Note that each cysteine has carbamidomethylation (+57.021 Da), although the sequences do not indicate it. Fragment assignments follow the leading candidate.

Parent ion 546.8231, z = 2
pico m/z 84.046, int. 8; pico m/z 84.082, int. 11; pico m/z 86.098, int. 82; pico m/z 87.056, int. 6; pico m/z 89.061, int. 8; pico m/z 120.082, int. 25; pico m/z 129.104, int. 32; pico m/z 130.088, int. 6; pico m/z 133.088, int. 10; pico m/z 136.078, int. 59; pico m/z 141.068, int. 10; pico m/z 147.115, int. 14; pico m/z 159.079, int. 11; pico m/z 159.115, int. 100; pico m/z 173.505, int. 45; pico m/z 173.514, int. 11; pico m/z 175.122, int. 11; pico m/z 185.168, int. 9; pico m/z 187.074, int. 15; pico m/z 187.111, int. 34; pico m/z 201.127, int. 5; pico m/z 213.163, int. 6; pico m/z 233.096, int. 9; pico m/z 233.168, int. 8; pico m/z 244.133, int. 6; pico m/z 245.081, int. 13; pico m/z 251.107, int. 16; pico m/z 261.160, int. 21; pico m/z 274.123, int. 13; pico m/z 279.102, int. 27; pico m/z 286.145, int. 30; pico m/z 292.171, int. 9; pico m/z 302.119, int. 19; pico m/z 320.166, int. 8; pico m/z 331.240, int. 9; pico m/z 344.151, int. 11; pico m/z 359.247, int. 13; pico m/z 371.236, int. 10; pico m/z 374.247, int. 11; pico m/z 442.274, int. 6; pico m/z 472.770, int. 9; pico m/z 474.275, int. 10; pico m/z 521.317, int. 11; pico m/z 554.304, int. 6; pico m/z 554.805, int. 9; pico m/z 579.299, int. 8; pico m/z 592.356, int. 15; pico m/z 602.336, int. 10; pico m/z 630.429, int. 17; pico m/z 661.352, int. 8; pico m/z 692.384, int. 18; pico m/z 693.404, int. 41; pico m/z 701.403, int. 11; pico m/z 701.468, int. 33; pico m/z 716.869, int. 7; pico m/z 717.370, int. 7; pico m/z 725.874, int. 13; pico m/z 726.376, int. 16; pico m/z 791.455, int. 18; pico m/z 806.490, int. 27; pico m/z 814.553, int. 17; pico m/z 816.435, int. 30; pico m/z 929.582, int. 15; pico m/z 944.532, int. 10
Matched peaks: 147.115 [y1], 331.240 [y3], 630.429 [y6], 701.468 [y7], 814.553 [y8], 929.582 [y9], 279.102 [b2], 129.104 [y1-H2O], 130.088 [y1-NH3], 251.107 [a2], 371.236 [internal ASLV], 84.082 [K-NH3 immonium], 86.098 [L/I immonium], 136.078 [Y immonium]
Plausible peptides:
  YDIASLVAIK - confident
Modifications: none | Molecular formula: C51H85N11O15 | Monoisotopic mass: 1091.6227 Da | Precursor error: +8.2 ppm | Matched intensity: 31% | Bonds covered: 6 of 9 | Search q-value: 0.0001 | Source protein: Elongator complex protein 1 (IKI3, Q06706) | Species: Saccharomyces cerevisiae | Observed mass: 1091.632 Da | Order taken from the database: S5-V7, A8-I9

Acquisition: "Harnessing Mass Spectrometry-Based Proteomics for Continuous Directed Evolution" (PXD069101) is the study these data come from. The sample is from Saccharomyces cerevisiae. Sample details: method: nano C18 LC, Orbitrap Fusion DDA, label-free. The protease used was trypsin. Fragmentation type: HCD.